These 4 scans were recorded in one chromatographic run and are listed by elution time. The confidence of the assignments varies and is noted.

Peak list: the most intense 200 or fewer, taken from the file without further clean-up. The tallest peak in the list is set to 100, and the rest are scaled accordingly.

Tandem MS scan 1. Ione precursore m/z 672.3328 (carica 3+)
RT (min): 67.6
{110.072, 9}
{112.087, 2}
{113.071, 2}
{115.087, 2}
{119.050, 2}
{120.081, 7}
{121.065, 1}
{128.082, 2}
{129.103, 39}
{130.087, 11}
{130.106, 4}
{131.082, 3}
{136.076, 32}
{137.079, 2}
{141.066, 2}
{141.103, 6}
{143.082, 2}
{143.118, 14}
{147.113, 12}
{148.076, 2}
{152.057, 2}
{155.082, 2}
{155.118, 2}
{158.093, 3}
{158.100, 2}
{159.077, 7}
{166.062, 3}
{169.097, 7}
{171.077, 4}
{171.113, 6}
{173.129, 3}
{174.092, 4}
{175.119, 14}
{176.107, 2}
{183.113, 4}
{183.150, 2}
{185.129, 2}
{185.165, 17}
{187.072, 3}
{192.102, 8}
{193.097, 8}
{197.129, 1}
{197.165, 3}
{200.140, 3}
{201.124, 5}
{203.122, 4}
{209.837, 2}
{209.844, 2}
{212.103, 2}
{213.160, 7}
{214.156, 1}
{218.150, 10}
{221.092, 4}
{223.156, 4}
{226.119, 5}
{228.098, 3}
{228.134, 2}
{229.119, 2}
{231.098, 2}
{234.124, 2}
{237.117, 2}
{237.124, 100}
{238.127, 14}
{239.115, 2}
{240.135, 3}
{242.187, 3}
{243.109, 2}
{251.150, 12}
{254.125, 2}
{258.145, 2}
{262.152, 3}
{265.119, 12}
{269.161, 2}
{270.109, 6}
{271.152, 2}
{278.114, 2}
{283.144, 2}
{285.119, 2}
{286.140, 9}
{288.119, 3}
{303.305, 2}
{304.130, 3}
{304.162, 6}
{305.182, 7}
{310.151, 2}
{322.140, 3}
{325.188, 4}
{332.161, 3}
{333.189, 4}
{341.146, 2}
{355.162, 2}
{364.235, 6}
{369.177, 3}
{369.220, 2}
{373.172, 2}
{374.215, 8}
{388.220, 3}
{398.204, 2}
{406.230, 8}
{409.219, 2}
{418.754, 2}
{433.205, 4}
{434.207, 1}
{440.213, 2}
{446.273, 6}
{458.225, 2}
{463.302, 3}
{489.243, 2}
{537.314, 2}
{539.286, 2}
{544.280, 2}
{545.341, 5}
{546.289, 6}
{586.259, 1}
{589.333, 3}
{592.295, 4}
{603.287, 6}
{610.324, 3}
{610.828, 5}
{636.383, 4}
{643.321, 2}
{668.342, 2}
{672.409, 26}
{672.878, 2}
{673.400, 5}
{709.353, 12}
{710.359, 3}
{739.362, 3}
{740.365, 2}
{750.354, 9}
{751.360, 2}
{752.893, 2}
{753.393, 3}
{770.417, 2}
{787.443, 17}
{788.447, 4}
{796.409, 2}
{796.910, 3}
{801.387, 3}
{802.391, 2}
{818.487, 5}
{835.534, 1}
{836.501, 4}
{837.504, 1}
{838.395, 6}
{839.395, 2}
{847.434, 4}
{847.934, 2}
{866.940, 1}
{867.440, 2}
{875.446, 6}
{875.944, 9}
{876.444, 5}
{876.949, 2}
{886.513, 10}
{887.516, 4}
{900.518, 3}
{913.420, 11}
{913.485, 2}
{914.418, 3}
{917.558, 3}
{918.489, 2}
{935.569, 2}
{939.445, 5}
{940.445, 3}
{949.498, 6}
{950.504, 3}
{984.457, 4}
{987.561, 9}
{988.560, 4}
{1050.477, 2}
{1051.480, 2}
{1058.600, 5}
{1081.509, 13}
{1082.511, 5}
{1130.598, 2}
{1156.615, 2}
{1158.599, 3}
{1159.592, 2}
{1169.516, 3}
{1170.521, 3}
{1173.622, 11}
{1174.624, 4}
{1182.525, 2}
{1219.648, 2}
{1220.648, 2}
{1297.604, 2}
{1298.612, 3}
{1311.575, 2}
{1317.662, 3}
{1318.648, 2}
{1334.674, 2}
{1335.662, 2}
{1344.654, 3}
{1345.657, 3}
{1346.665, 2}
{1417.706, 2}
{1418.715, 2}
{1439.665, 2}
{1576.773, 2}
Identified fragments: 147.11 is y1+ +K, 218.15 is y2+ +A, 305.18 is y3+ +S, 406.23 is y4+ +T, 592.30 is y6+ +GE, 739.36 is y7+ +F, 949.50 is y9+ +PL, 1335.66 is y12+ +DN[Deamidated]R, 753.39 is y14++ +GL, 796.91 is y15++ +S, 847.43 is y16++ +T, 875.94 is y17++ +G, 265.12 is b2+ +TY, 322.14 is b3+ +G, 129.10 is y1-H2O+, 130.09 is y1-NH3+, 200.14 is y2-H2O+, 201.12 is y2-NH3+, 388.22 is y4-H2O+, 866.94 is y17-H2O++, 304.13 is b3-H2O+, 237.12 is a2+, 240.14 is int. SGL-H2O, 258.15 is int. SGL, 270.11 is int. GET-H2O, 286.14 is int. GLD, 288.12 is int. GET, 373.17 is int. SGLD, 544.28 is int. PLFGE, 112.09 is immonium R-NH3, 120.08 is immonium F, 136.08 is immonium Y, 130.11 is y1-H2O+ iso1, 137.08 is immonium Y iso1, 238.13 is a2+ iso1, 740.37 is y7+ iso1, 847.93 is y16++ iso1, 867.44 is y17-H2O++ iso1, 876.44 is y17++ iso1, 876.95 is y17++ iso2, 950.50 is y9+ iso1
Match: TYGTSGLDN[Deamidated]RPLFGETSAK - moderate; alternatively TYGTSGLDNRPLFGETSAK isolated at M+1 - very weak
Deamidation and a 13C precursor both add about 1 Da.

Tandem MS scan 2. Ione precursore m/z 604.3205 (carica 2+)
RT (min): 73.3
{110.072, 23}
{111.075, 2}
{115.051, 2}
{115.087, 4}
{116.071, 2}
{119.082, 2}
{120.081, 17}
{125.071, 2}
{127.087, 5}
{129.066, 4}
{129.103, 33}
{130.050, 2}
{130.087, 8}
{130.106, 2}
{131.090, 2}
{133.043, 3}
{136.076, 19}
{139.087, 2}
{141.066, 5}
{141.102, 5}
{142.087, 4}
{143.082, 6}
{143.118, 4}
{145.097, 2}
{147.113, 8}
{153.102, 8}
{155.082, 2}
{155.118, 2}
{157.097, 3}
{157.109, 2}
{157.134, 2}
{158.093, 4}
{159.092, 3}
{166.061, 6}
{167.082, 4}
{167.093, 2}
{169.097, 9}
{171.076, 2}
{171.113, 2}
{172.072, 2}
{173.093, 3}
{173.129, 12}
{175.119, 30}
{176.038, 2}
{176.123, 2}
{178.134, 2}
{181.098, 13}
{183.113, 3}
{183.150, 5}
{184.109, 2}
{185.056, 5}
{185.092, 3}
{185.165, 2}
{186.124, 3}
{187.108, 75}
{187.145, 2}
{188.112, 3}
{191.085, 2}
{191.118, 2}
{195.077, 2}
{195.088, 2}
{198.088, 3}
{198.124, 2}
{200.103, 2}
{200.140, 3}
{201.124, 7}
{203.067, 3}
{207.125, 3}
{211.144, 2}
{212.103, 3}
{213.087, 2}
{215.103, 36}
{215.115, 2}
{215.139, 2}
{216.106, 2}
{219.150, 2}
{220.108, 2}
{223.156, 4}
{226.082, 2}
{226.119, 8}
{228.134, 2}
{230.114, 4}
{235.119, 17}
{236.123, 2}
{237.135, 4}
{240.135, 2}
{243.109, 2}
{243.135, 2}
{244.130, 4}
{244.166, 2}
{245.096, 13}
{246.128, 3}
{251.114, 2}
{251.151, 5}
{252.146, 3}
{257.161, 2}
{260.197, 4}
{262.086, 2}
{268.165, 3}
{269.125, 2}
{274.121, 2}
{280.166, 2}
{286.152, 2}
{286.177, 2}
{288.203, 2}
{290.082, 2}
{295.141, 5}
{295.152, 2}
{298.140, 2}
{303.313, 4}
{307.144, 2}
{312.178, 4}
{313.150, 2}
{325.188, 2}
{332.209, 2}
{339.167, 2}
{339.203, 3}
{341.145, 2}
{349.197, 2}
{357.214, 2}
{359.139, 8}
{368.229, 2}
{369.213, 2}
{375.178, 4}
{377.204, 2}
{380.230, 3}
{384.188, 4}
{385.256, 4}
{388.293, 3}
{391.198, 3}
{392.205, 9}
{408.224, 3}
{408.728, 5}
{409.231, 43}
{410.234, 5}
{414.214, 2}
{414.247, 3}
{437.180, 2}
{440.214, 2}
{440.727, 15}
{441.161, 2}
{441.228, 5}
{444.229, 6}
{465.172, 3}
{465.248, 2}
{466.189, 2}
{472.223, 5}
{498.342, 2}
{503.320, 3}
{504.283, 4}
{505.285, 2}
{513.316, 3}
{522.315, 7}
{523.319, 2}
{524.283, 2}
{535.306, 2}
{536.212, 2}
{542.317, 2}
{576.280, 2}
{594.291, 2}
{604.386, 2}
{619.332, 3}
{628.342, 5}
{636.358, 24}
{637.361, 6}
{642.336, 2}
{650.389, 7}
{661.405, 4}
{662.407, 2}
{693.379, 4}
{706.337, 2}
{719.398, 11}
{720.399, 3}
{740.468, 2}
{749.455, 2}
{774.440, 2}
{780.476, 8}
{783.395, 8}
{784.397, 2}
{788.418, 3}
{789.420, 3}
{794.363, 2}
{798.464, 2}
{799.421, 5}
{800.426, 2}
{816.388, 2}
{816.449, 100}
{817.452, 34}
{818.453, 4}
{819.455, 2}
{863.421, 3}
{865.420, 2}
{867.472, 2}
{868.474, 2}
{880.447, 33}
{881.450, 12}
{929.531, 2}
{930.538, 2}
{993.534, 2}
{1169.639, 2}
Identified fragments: 175.12 is y1+ +R, 312.18 is y2+ +H, 409.23 is y3+ +P, 522.32 is y4+ +L, 636.36 is y5+ +N, 783.40 is y6+ +M[Oxidation], 392.21 is y6++, 880.45 is y7+ +P, 440.73 is y7++, 993.53 is y8+ +I, 215.10 is b2+ +DV, 157.11 is y1-H2O+, 158.09 is y1-NH3+, 295.15 is y2-NH3+, 619.33 is y5-NH3+, 719.40 is y6-CH4SO+, 816.45 is y7-CH4SO+, 863.42 is y7-NH3+, 408.73 is y7-CH4SO++, 929.53 is y8-CH4SO+, 187.11 is a2+, 325.19 is int. NLP, 359.14 is int. PM[Oxidation]N, 472.22 is int. IPM[Oxidation]N, 706.34 is int. PM[Oxidation]NLPH, 110.07 is immonium H, 111.08 is immonium H iso1, 176.12 is y1+ iso1, 188.11 is a2+ iso1, 216.11 is b2+ iso1, 410.23 is y3+ iso1, 441.23 is y7++ iso1, 523.32 is y4+ iso1, 637.36 is y5+ iso1, 720.40 is y6-CH4SO+ iso1, 784.40 is y6+ iso1, 817.45 is y7-CH4SO+ iso1, 818.45 is y7-CH4SO+ iso2, 819.46 is y7-CH4SO+ iso3, 881.45 is y7+ iso1, 930.54 is y8-CH4SO+ iso1
Match: DVIPM[Oxidation]NLPHR - strong
Intensity explained: 49% | Bond coverage: 8 of 9

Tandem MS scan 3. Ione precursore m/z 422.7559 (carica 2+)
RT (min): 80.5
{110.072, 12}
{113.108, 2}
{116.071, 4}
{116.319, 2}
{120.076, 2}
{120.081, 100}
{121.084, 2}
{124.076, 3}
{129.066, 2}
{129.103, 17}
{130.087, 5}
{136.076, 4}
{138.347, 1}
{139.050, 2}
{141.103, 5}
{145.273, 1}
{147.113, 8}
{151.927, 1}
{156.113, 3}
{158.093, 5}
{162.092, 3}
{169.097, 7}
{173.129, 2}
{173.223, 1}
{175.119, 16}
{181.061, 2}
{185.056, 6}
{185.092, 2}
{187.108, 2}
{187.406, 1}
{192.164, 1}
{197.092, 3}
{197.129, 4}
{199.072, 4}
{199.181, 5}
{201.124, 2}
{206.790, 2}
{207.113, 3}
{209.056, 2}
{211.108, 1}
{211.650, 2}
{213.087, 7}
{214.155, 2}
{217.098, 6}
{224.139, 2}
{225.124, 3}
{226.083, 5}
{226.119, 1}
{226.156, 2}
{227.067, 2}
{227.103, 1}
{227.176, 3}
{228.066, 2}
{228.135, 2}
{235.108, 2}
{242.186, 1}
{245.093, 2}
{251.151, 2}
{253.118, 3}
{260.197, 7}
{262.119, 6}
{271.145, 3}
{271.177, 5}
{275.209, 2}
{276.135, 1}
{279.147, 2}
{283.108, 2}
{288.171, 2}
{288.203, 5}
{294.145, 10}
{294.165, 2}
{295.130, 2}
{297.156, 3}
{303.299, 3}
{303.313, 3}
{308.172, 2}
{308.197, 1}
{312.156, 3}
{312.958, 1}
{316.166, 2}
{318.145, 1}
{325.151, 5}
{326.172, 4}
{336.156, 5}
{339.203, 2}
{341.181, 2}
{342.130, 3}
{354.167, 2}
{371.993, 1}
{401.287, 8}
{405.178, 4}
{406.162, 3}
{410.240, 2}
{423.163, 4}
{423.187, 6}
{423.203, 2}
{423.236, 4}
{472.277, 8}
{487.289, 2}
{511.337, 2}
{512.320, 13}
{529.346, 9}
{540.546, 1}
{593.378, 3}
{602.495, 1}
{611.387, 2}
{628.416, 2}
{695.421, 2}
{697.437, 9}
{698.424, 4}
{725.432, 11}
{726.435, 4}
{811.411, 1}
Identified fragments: 175.12 is y1+ +R, 288.20 is y2+ +L, 401.29 is y3+ +I, 529.35 is y4+ +Q, 628.42 is y5+ +V, 697.44 is y6+ +S[Dehydrated], 217.10 is b2+ +FS[Dehydrated], 316.17 is b3+ +V, 158.09 is y1-NH3+, 271.18 is y2-NH3+, 511.34 is y4-H2O+, 512.32 is y4-NH3+, 611.39 is y5-NH3+, 288.17 is a3+, 279.15 is int. S[Dehydrated]VQ-H2O, 297.16 is int. S[Dehydrated]VQ, 410.24 is int. S[Dehydrated]VQI, 120.08 is immonium F, 121.08 is immonium F iso1
Match: FS[Dehydrated]VQILR - strong
Intensity explained: 39% | Bond coverage: 6 of 6

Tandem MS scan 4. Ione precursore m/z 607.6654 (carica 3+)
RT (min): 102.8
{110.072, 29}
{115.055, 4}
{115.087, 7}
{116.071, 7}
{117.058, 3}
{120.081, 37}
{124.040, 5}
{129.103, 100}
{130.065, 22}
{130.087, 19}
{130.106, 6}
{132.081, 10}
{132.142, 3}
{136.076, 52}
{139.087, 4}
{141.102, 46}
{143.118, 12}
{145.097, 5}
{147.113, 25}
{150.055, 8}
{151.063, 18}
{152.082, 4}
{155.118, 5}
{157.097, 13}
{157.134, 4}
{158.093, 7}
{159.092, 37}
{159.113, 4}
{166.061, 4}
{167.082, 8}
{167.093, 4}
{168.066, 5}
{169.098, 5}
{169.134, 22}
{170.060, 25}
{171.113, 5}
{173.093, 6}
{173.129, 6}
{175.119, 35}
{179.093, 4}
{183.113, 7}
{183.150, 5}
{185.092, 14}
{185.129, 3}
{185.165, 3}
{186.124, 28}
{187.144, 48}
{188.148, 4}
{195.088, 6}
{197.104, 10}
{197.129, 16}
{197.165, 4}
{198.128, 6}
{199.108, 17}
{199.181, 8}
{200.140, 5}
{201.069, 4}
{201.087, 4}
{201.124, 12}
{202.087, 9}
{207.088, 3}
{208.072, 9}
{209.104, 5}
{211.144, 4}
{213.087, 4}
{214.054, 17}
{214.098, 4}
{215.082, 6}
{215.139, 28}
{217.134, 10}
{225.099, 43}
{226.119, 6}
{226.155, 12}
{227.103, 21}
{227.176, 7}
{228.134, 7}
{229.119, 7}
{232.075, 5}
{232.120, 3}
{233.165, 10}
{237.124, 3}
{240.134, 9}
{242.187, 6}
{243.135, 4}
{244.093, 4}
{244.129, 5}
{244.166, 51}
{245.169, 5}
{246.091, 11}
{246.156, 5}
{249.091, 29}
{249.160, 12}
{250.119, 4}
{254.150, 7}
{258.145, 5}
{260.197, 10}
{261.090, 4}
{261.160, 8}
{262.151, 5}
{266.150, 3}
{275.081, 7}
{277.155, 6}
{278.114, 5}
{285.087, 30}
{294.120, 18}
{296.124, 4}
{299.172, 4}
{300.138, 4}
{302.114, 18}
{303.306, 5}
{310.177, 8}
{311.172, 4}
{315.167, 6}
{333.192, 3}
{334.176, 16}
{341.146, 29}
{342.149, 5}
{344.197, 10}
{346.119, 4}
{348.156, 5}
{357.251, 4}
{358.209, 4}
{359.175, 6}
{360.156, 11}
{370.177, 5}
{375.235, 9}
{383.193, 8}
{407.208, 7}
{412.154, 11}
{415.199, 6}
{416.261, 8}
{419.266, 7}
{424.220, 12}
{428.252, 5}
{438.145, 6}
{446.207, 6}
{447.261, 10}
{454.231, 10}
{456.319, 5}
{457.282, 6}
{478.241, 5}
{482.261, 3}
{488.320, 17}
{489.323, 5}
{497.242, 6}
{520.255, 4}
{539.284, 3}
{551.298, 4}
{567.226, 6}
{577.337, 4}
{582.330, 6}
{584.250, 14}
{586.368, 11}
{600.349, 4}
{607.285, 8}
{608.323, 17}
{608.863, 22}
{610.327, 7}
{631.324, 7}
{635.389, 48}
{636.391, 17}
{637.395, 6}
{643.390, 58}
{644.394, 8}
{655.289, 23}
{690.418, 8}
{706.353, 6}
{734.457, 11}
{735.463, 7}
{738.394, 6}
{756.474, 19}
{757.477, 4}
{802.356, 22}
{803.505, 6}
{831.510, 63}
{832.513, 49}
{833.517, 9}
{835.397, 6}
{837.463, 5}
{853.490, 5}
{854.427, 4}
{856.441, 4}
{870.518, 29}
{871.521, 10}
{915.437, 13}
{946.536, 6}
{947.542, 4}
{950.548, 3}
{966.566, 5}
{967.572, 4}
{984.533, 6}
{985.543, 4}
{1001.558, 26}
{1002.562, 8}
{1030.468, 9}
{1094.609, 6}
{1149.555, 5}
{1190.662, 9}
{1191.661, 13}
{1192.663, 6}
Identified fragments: 175.12 is y1+ +R, 262.15 is y2+ +S, 375.24 is y3+ +L, 488.32 is y4+ +I, 635.39 is y5+ +F, 734.46 is y6+ +V, 831.51 is y7+ +P, 416.26 is y7++, 946.54 is y8+ +D, 1190.66 is y10+ +PF, 446.21 is b4+, 631.32 is b5+ +K[Carbamidomethyl], 158.09 is y1-NH3+, 358.21 is y3-NH3+, 120.08 is immonium F, 489.32 is y4+ iso1, 636.39 is y5+ iso1, 637.40 is y5+ iso2, 735.46 is y6+ iso1, 832.51 is y7+ iso1, 833.52 is y7+ iso2, 947.54 is y8+ iso1, 1191.66 is y10+ iso1, 1192.66 is y10+ iso2
Match: KMEGK[Carbamidomethyl]PFDPVFILSR - weak; alternatively K[Carbamidomethyl]MEGKPFDPVFILSR - very weak; alternatively KME[Carbamidomethyl]GKPFDPVFILSR - very weak
The doubt is over which residue is modified.

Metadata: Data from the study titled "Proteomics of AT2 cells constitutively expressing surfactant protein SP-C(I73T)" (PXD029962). The sample was taken from Mus musculus. Conditions of this sample: strain: C57BL/6J; material: isolated lung alveolar type 2 cells; genotype: Sftpc I73T knock-in with Emc3 deletion in AT2 cells (I73T/CreERT;Emc3 flox/flox). Protein digestion was performed with trypsin. Fragment spectra were generated by HCD and measured on Q Exactive HF.